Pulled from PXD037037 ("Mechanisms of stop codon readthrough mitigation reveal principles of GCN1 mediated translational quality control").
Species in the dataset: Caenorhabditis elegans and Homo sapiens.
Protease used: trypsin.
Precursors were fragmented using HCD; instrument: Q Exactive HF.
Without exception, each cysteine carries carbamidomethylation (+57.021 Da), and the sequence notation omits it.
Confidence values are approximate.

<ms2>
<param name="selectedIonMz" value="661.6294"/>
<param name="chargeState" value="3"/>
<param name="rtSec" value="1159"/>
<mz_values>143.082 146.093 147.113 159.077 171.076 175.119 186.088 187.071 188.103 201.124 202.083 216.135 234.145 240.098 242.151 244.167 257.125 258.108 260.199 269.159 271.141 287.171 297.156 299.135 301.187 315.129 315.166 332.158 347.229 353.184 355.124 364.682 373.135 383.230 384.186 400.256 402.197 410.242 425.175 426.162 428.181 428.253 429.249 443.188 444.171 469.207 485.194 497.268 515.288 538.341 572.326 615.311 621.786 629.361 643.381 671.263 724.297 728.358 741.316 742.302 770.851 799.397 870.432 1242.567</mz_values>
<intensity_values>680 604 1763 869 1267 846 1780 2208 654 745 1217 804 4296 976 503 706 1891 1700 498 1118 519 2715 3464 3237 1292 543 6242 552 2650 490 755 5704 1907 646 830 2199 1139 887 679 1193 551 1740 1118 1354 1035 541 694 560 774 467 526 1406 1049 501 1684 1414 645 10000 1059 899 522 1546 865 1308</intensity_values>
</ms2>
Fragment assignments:
147.113: y1 +K
244.167: y2 +P
301.187: y3 +G
429.249: y4 +Q
615.311: y6 +GE
728.358: y7 +P[Oxidation]
364.682: y7^2+
799.397: y8 +A
870.432: y9 +A
1242.567: y13
621.786: y13^2+
770.851: y16^2+ +P[Oxidation]GQ
187.071: b2 +GE
258.108: b3 +A
315.129: b4 +G
443.188: b5 +Q
741.316: b8 +P[Oxidation]GQ
240.098: b3-18
425.175: b5-18
426.162: b5-17
724.297: b8-17
159.077: a2
143.082: int. AA
171.076: int. P[Oxidation]G
186.088: int. GQ
257.125: int. AGQ
299.135: int. GQP[Oxidation]
373.135: int. P[Oxidation]GSD
428.181: int. P[Oxidation]GEQ
444.171: int. P[Oxidation]GSDA
469.207: int. P[Oxidation]GQP[Oxidation]G
Best hit: GEAGQP[Oxidation]GQP[Oxidation]GSDAAP[Oxidation]GEQGPK, probability 70%
Measured neutral mass: 1981.866 Da